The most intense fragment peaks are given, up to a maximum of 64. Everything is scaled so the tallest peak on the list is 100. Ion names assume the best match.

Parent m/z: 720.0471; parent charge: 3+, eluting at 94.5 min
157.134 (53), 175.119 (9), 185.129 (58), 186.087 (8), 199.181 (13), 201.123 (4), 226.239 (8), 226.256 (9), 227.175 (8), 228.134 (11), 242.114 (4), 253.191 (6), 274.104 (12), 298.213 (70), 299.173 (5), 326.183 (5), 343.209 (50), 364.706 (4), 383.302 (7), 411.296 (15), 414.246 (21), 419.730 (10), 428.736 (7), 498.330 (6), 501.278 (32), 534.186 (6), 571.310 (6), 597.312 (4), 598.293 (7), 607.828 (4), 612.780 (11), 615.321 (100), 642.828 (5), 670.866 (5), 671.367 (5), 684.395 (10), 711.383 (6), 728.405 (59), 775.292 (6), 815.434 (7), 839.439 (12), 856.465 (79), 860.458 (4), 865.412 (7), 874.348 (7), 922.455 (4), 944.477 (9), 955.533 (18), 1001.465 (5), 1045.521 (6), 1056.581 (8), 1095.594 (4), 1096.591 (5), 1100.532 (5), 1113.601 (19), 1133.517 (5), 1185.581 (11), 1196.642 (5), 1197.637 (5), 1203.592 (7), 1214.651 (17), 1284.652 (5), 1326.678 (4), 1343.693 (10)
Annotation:
157.13,a2
175.12,y1
185.13,b2
199.18,internal IL-CO
201.12,internal IS
227.18,internal IL
228.13,internal VQ
274.10,internal SDA
298.21,b3
326.18,y3-NH3
343.21,y3
364.71,y7++
383.30,a4
411.30,b4
414.25,y4
419.73,y8-H2O++
428.74,y8++
498.33,b5
501.28,y5
597.31,y6-H2O
598.29,y6-NH3
607.83,y12++
615.32,y6
684.40,b7
711.38,y7-NH3
728.41,y7
815.43,b8
839.44,y8-NH3
856.47,y8
865.41,y17-H2O++
922.46,y18-NH3++
944.48,b9
955.53,y9
1045.52,b10
1056.58,y10
1095.59,y11-H2O
1096.59,y11-H2O M+1
1113.60,y11
1185.58,b12-H2O
1196.64,y12-H2O
1197.64,y12-H2O M+1
1203.59,b12
1214.65,y12
1284.65,b13-H2O
1343.69,y13
Match: AILISDAMETGTVQINSAPAR, 0.99
Modifications: none
Elemental formula: C91H156N26O32S
Explained intensity: 88%
Bond coverage: 17 of 20
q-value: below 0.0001
Observed mass: 2157.119 Da

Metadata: In terms of species, the sample is from Arabidopsis thaliana. Digested with trypsin. Precursors were fragmented using HCD; instrument: Q Exactive.